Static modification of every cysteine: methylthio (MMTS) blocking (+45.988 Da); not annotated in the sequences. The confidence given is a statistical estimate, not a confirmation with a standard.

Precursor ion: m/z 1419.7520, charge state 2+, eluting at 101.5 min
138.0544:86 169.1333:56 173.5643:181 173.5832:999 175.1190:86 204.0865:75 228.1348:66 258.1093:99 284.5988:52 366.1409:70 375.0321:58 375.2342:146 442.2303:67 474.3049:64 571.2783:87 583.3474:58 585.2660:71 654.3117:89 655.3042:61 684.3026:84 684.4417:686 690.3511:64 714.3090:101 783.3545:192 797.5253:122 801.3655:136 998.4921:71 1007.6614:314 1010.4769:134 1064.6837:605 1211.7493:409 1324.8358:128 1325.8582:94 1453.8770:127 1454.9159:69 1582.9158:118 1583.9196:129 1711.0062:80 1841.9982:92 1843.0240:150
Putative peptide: VDVQETEPVMQEEIFGPILPLVTVR
ID confidence: 0.99
Modified residues: none | Bonds covered: 14 of 24 | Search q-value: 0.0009 | Precursor neutral mass: 2837.489 Da | Cleavage: one end was not made by the enzyme | Residues the ladder does not order: V1-Q4, T6-E7, P8-Q11, P17-I18, P20-L21, T23-V24
What each peak is:
138.0544 86 ?
169.1333 56 ?
173.5643 181 ?
173.5832 999 ?
175.1190 86 y1
204.0865 75 ?
228.1348 66 internal VQ
258.1093 99 internal QE
284.5988 52 ?
366.1409 70 ?
375.0321 58 ?
375.2342 146 y3
442.2303 67 b4
474.3049 64 y4
571.2783 87 b5
583.3474 58 ?
585.2660 71 ?
654.3117 89 b6-H2O
655.3042 61 ?
684.3026 84 ?
684.4417 686 y6
690.3511 64 ?
714.3090 101 internal PVMQEE
783.3545 192 b7-H2O
797.5253 122 y7
801.3655 136 b7
998.4921 71 ?
1007.6614 314 y9
1010.4769 134 ?
1064.6837 605 y10
1211.7493 409 y11
1324.8358 128 y12
1325.8582 94 ?
1453.8770 127 y13
1454.9159 69 ?
1582.9158 118 y14
1583.9196 129 y14 iso1
1711.0062 80 ?
1841.9982 92 ?
1843.0240 150 ?

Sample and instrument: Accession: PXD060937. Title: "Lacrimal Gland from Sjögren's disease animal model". Sample source (organism): Mus musculus. Experimental condition: material: lacrimal gland; strain: BALB/c; health: healthy control; time: 38 weeks of age; extract: urea lysate, S-Trap tryptic digest. Proteolysis was carried out with trypsin. For these measurements the instrument was Orbitrap Fusion ETD and fragmentation was done by HCD.